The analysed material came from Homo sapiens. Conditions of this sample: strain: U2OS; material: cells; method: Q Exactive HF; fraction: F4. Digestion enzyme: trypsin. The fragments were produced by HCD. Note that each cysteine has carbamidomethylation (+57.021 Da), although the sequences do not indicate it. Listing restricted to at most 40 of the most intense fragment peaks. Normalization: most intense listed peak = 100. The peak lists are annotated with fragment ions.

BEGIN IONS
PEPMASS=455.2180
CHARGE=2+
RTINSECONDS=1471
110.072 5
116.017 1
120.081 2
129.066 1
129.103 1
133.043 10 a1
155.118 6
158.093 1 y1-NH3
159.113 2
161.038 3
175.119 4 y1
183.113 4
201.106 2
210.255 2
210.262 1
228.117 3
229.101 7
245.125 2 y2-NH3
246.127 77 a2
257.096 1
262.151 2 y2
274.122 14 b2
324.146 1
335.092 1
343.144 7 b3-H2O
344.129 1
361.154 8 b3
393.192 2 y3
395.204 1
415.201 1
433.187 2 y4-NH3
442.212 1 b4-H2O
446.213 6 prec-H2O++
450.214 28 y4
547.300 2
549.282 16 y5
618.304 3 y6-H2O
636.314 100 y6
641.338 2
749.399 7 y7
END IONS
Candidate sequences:
1. CLSVGMSR (high)
Mods: only the fixed ones; Elemental formula: C35H64N12O12S2; Calculated mass: 908.4208 Da; Share of listed intensity explained: 85%; Backbone bonds with an ion: 7 of 7; Precursor neutral mass: 908.421 Da